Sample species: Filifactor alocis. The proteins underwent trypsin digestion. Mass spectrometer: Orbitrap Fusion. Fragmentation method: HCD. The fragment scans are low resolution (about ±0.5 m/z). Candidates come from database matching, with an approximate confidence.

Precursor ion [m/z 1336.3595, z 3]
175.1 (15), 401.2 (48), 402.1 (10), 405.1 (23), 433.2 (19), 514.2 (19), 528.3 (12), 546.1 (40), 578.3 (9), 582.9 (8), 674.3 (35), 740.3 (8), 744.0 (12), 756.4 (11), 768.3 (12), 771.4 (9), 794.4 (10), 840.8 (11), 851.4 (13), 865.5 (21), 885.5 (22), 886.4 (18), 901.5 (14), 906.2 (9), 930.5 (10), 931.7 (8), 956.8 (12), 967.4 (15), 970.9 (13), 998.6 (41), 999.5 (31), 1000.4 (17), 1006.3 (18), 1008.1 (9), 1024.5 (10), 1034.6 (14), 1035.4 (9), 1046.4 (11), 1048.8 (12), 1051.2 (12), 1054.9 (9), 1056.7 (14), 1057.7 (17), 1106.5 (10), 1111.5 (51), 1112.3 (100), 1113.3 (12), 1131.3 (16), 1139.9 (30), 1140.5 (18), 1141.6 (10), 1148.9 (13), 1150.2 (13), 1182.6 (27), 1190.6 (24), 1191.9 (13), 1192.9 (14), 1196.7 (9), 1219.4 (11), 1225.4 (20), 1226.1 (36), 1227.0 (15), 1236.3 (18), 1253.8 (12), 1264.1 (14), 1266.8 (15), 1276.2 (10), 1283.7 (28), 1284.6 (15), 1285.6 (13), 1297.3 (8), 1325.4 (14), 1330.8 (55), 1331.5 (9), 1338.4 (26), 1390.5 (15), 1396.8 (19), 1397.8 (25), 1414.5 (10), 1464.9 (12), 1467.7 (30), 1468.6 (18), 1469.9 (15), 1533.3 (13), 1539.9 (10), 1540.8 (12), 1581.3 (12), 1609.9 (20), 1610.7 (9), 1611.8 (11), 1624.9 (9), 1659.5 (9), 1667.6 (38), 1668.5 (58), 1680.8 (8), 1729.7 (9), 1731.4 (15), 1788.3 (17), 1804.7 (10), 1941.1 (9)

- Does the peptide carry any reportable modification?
  Nope.

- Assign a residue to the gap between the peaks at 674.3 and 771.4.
  They sit 97.1 apart, and that matches proline (P) (residue mass 97.1).

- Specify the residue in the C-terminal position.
  Arginine (R)

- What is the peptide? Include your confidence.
  FADVLQPGNHGTTYGGNPIATNTAAAALTAIIENKLPER
Estimated confidence: almost certain
Alternatives: none close

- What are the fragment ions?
  175.1 y1; 401.2 y3; 402.1 y3 isotope; 433.2 b4; 514.2 y4; 528.3 b5-18; 546.1 b5; 674.3 b6; 756.4 y6; 771.4 b7; 865.5 b17^2; 885.5 y7; 970.9 b19^2 or y29-18^3; 998.6 y8; 999.5 y8 isotope; 1006.3 b20^2; 1034.6 y20^2; 1056.7 b21^2; 1111.5 y9; 1139.9 y22^2; 1182.6 y10; 1190.6 b24-18^2; 1196.7 y23^2; 1225.4 y24^2 or y36^3; 1226.1 b25-18^2; 1253.8 y25^2; 1283.7 y11; 1284.6 y11 isotope; 1297.3 b27-18^2; 1396.8 y12; 1464.9 y29^2; 1467.7 y13; 1468.6 y13 isotope; 1533.3 y30^2; 1609.9 y15; 1610.7 y15 isotope; 1667.6 y33^2; 1680.8 y16; 1729.7 b17; 1731.4 y34^2; 1788.3 y35^2

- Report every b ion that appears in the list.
  b4, b5, b6, b7, b17, b20 and b21.

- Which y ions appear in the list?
  y1, y3, y4, y6, y7, y8, y9, y10, y11, y12, y13, y15, y16, y20, y22, y23, y25, y29, y30, y33, y34 and y35.

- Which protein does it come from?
  Acetylornithine aminotransferase (argD, D6GTY0), residues 274 to 312.

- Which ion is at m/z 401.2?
  The peak at m/z 401.2 is the ion y3, which here means the last 3 residues (PER), charge 1+.